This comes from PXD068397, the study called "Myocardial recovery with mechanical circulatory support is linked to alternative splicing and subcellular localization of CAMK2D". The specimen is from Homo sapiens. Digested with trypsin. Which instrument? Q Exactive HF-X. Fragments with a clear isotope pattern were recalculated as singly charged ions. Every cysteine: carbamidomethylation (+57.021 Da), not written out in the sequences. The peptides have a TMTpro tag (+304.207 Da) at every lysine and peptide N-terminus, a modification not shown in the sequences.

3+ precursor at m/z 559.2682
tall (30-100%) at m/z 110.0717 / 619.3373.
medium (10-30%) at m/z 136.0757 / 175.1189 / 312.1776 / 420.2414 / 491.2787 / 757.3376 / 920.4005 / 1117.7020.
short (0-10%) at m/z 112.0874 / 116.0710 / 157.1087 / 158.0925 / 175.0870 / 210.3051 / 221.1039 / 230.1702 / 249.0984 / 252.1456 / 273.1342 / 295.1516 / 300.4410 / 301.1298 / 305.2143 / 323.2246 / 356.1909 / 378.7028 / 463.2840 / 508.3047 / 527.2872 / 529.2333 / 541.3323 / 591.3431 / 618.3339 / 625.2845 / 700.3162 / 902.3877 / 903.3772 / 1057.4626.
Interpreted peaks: 110.0717 imm. H, 619.3373 b(3), 757.3376 y(6), 920.4005 y(7), 175.1189 y(1), 491.2787 b(2), 312.1776 y(2), 420.2414 b(1), 136.0757 imm. Y, 591.3431 a(3), 295.1516 y(2)-NH3, 378.7028 b(4)++, 625.2845 y(4)-H2O, 700.3162 y(5), 1057.4626 y(8), 273.1342 internal HY-CO, 158.0925 y(1)-NH3, 529.2333 y(8)++, 301.1298 internal HY, 902.3877 y(7)-H2O, 157.1087 y(1)-H2O, 112.0874 imm. R-NH3, 903.3772 y(7)-NH3, 463.2840 a(2), 305.2143 whole tag
Peptide: DAQHYGGW(+15.99)EHR, probability 70%
Precursor neutral mass: 1674.783 Da